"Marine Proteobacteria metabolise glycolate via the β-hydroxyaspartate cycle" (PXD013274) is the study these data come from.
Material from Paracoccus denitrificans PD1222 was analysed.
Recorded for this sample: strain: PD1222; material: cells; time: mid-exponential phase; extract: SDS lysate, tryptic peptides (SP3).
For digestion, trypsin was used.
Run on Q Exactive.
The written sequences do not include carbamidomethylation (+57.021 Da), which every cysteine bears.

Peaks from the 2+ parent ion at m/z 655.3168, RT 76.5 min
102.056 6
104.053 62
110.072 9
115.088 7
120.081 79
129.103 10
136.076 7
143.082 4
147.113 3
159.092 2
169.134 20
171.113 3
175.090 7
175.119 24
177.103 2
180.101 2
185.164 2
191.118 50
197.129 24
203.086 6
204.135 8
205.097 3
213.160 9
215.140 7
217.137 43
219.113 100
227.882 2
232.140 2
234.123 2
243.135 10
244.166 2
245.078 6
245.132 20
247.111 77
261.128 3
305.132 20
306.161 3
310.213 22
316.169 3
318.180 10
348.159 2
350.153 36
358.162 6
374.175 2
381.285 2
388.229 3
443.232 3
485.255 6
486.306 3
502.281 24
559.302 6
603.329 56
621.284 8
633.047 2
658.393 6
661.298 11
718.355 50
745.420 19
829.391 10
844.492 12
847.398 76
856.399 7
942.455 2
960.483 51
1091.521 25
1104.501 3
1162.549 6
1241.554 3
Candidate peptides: {"FAMLEDTPVMR": "almost certain"}
PTMs: none; Calculated monoisotopic mass: 1308.6206 Da; Intensity explained: 72%
Peaks accounted for: imm(E) = 102.056 | imm(M) = 104.053 | imm(F) = 120.081 | int. PV-CO = 169.134 | int. AM-CO = 175.090 | y1 = 175.119 | a2 = 191.118 | int. PV = 197.129 | int. AM = 203.086 | int. LE-CO = 215.140 | int. ML-CO = 217.137 | b2 = 219.113 | int. LE = 243.135 | int. ED = 245.078 | int. ML = 245.132 | y2 = 306.161 | int. AML = 316.169 | b3 = 350.153 | int. LED = 358.162 | int. MLE = 374.175 | y4-NH3 = 485.255 | y4 = 502.281 | y5 = 603.329 | y6 = 718.355 | y7-H2O = 829.391 | y7 = 847.398 | y8 = 960.483 | y9 = 1091.521